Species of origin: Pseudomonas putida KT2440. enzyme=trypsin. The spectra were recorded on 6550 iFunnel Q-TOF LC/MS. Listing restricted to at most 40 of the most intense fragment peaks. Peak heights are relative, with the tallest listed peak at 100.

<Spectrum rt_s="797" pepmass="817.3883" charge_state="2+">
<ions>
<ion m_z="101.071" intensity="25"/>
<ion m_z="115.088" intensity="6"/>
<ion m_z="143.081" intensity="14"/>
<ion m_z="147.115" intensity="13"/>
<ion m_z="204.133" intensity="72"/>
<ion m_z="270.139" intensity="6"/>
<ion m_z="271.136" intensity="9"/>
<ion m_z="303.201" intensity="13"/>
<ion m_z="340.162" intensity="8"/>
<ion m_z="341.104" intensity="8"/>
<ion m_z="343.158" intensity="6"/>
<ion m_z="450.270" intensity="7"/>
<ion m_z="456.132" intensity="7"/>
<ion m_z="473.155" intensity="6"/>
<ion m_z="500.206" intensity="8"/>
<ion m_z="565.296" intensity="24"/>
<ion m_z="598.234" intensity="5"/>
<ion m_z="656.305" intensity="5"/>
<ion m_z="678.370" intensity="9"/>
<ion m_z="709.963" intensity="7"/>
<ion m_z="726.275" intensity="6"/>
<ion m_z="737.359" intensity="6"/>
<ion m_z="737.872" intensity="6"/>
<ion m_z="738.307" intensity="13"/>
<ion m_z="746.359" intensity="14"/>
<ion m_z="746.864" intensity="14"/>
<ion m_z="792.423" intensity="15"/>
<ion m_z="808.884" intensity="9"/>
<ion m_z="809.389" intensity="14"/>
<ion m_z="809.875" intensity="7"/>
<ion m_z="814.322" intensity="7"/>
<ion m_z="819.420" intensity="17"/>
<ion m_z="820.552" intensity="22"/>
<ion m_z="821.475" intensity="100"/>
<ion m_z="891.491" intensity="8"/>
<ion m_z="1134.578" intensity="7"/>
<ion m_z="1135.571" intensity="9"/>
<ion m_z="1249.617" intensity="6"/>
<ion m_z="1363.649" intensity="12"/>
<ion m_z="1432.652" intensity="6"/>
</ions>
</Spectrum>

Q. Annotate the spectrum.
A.
ion	m/z
y1	147.115
y2	204.133
y3	303.201
y4	450.270
y5	565.296
y6	678.370
y7	792.423
y8	891.491
y10	1134.578
y11	1249.617
y12	1363.649
y13++	746.359
b2	143.081
b3	271.136
b5	500.206
y13-H2O++	737.359
b7-NH3	726.275
a2	115.088
precursor-NH3++	808.884
DQV internal	343.158
Q immonium	101.071
y13++ isotope	746.864
precursor-NH3++ isotope	809.389

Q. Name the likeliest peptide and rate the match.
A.
- AAQNDDQVNIDFVGK | 99%